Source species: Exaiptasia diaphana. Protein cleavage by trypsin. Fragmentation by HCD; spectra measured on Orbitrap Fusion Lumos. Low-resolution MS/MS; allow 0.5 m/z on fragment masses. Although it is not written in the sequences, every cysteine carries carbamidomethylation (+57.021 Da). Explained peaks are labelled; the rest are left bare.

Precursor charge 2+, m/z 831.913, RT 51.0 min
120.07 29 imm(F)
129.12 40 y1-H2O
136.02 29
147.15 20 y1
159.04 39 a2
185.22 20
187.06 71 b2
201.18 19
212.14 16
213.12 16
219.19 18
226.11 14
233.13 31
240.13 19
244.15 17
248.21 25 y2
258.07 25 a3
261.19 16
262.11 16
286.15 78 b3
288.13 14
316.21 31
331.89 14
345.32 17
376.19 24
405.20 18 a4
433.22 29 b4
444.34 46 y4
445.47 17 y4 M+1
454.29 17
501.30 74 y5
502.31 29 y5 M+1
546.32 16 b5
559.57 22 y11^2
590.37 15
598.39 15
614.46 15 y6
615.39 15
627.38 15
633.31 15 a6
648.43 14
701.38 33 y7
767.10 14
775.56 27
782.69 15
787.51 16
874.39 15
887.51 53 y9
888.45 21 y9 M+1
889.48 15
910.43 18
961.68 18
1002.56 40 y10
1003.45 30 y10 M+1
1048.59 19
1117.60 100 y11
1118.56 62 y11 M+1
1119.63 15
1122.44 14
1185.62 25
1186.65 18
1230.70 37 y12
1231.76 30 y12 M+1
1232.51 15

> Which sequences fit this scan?
GEVFIDDGESLGPVTK, confident, 99%

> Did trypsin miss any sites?
No site was missed.

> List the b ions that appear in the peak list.
b2, b3, b4 and b5.